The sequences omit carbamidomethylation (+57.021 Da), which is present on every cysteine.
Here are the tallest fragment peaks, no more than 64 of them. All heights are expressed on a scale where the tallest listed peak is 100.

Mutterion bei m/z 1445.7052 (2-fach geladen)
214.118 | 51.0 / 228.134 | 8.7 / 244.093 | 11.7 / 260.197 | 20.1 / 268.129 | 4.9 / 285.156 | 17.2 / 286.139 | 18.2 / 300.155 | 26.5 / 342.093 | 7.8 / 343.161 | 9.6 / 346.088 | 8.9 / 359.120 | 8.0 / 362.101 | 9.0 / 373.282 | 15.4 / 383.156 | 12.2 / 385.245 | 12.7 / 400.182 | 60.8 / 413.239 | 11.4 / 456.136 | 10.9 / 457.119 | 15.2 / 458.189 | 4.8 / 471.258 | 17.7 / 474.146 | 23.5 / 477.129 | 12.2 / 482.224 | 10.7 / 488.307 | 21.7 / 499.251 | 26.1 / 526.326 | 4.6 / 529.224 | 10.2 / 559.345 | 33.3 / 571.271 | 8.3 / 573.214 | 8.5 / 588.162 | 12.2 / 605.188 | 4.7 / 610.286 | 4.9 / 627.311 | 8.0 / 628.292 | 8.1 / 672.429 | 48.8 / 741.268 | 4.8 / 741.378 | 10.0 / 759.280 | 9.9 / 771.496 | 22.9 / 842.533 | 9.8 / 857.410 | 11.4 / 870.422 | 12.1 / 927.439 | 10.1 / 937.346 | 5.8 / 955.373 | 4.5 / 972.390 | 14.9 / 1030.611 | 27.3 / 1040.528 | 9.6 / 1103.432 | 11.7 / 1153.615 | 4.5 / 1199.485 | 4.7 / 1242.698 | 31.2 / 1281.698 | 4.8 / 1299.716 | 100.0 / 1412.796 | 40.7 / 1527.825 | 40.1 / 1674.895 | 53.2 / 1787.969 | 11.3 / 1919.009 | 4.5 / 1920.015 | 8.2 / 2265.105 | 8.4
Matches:
1. NVADVQDDDMIFDLGPDSTAVLADIIK, 0.99
Matched intensity: 84%
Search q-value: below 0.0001
From protein: Phosphoglycerate kinase (pgk, B6EMW2)
Residues: 273-299
Organism: Aliivibrio salmonicida
Precursor neutral mass: 2889.396 Da
Order not fixed by the main ion series: N1-V2, P16-D17, S18-T19, I26-K27
Marked peaks:
| m/z | ion |
|---|---|
| 214.118 | b2 |
| 228.134 | VQ internal |
| 244.093 | QD internal |
| 260.197 | y2 |
| 268.129 | b3-NH3 |
| 285.156 | b3 |
| 286.139 | VAD internal |
| 300.155 | LAD internal |
| 343.161 | DVQ internal |
| 346.088 | DDD internal |
| 359.120 | QDD internal |
| 362.101 | DDM internal |
| 373.282 | y3 |
| 383.156 | b4-NH3 |
| 385.245 | TAVL internal |
| 400.182 | b4 |
| 413.239 | LADI internal |
| 458.189 | DVQD internal |
| 471.258 | a5 |
| 474.146 | QDDD internal |
| 477.129 | DDDM internal |
| 482.224 | b5-NH3 |
| 488.307 | y4 |
| 499.251 | b5 |
| 559.345 | y5 |
| 571.271 | PDSTAV internal |
| 610.286 | b6-NH3 |
| 627.311 | b6 |
| 672.429 | y6 |
| 771.496 | y7 |
| 842.533 | y8 |
| 955.373 | b9-NH3 |
| 972.390 | b9 |
| 1030.611 | y10 |
| 1103.432 | b10 |
| 1199.485 | b11-NH3 |
| 1242.698 | y12 |
| 1281.698 | y13-H2O |
| 1299.716 | y13 |
| 1412.796 | y14 |
| 1527.825 | y15 |
| 1674.895 | y16 |
| 1787.969 | y17 |
| 1919.009 | y18 |
| 1920.015 | y18 isotope |

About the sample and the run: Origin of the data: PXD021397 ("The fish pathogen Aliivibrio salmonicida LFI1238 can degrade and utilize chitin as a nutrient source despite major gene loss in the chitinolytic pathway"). The sample was sourced from Aliivibrio salmonicida LFI1238. Sample details: strain: LFI1238; medium: minimal medium with 1% beta-chitin as sole carbon source; time: mid-exponential phase. Proteins were digested with trypsin. MS instrument: Q Exactive | fragmentation: HCD.